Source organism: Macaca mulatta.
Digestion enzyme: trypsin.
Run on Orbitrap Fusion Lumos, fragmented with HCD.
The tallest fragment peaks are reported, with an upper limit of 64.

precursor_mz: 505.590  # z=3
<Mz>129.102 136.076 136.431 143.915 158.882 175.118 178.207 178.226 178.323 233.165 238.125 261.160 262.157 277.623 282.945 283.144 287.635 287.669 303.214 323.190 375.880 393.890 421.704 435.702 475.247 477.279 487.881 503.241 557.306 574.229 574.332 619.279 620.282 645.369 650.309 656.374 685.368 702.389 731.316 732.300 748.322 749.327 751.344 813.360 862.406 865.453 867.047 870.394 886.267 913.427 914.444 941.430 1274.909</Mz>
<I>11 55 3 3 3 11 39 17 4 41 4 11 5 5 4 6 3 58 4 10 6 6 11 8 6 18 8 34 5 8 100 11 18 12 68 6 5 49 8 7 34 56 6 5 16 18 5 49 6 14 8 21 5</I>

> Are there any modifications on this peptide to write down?
Yes. Modification list: carbamidomethylation on C2.

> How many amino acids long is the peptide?
The peptide has 13 residues.

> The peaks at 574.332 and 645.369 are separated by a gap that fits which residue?
Between the peaks lies a gap of 71.037, matching alanine (A), for which the residue mass is 71.037.

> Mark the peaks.
  175.118 y1 +R
  477.279 y4 +SKS
  574.332 y5 +P
  287.669 y5(2+)
  645.369 y6 +A
  323.190 y6(2+)
  702.389 y7 +G
  865.453 y8 +Y
  503.241 b4
  650.309 b5 +F
  870.394 b7 +YG
  435.702 b7(2+)
  941.430 b8 +A
  557.306 y5-NH3
  685.368 y7-NH3
  475.247 a4
  136.076 Imm-Y

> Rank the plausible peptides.
RC[Carbamidomethyl]SVFYGAPSKSR
Confidence in the match: near certain, 99%

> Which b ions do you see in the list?
b4, b5, b7 and b8.